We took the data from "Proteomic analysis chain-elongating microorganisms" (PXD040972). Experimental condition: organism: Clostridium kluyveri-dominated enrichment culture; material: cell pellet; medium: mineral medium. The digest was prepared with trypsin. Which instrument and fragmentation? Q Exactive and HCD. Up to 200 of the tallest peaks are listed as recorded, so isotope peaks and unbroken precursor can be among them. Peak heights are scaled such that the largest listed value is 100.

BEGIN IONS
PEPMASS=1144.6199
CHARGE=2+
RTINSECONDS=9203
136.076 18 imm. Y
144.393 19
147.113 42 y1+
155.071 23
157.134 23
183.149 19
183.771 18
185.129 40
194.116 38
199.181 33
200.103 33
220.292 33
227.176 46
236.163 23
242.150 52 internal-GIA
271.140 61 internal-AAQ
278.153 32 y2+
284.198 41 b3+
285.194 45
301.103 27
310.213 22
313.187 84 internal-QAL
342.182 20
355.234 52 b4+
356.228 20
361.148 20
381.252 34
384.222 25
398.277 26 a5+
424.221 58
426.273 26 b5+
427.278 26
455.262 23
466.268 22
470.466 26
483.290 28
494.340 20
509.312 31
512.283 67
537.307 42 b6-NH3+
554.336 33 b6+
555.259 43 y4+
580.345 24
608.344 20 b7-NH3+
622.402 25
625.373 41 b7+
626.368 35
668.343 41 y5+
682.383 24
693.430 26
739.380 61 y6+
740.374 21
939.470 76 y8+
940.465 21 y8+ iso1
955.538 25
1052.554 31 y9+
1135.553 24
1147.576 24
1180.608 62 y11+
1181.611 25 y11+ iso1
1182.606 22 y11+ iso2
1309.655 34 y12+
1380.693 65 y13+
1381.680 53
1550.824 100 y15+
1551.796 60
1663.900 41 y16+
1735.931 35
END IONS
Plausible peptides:
1. IGIAAQALGLAEGALAEALNYMK	0.99
PTMs: none; Formula: C102H170N26O31S; Theoretical neutral mass: 2287.2246 Da; Explained intensity: 49%; Observed mass: 2287.225 Da